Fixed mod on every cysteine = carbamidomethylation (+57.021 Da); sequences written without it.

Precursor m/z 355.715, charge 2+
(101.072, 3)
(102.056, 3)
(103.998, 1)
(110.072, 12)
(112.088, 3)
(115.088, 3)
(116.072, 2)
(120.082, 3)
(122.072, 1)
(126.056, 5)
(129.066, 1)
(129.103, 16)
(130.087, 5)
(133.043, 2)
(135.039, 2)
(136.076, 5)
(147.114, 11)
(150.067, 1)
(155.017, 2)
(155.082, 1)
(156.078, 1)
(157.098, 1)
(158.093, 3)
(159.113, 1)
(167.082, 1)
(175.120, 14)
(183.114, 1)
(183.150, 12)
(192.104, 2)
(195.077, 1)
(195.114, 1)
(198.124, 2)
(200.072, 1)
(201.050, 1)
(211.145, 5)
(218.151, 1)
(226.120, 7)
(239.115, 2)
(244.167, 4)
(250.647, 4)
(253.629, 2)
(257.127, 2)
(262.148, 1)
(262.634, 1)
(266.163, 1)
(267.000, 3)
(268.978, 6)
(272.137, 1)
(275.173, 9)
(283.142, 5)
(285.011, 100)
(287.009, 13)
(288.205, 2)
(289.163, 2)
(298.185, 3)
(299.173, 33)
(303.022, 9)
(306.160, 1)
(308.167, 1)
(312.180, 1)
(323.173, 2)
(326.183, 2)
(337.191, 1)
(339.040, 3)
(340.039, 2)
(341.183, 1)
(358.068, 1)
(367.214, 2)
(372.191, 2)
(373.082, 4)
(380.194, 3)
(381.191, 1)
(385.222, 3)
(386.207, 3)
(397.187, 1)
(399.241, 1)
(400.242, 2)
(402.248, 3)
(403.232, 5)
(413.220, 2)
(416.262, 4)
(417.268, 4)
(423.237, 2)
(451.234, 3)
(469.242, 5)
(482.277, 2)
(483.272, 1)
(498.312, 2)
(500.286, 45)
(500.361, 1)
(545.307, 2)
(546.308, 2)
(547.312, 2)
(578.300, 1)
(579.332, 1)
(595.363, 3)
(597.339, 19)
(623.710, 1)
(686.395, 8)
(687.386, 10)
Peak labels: 147.114 y(1); 218.151 y(2); 275.173 y(3); 403.232 y(4); 500.286 y(5); 250.647 y(5)++; 597.339 y(6); 299.173 y(6)++; 211.145 b(2); 129.103 y(1)-H2O; 130.087 y(1)-NH3; 385.222 y(4)-H2O; 386.207 y(4)-NH3; 546.308 b(6)-H2O; 183.150 a(2); 257.127 int. QGA; 283.142 int. PQG; 323.173 int. PPQ; 380.194 int. PPQG; 451.234 int. PPQGA; 101.072 imm Q
ID: IPPQGAK (confidence 99%)
Modified residues: none
Elemental formula: C32H55N9O9
Calculated monoisotopic mass: 709.4123 Da
Protein match: Tom6p (TOM6, A0A1D8PJC1)
Protein's organism: Candida albicans
Observed mass: 709.415 Da
Residues the ladder does not order: none

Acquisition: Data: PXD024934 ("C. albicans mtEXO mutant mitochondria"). Origin (species): Candida albicans. Sample details: material: isolated mitochondria; extract: FASP trypsin digest. Protein cleavage by trypsin. The spectra come from LTQ Orbitrap Elite, and fragmentation was by HCD.